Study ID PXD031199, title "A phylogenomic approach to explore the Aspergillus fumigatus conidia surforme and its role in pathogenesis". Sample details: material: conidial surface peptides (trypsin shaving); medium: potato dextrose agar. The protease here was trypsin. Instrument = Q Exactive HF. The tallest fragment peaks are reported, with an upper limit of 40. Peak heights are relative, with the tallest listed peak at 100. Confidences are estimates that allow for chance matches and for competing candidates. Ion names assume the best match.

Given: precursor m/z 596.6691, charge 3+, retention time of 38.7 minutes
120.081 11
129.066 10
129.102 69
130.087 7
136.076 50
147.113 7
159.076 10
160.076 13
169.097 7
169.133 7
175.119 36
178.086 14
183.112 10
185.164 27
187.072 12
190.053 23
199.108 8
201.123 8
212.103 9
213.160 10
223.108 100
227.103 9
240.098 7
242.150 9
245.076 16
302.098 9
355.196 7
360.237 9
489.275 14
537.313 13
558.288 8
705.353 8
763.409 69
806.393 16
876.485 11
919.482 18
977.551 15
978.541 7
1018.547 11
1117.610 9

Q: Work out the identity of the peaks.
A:
- 175.119: y1+
- 185.164: a2+
- 213.160: b2+
- 302.098: int DEG
- 360.237: y3+
- 489.275: y4+
- 705.353: y6+
- 806.393: y7+
- 919.482: y8+
- 1018.547: y9+
- 1117.610: y10+

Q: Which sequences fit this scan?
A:
1. VLDAGSKVVITTDEGKR, high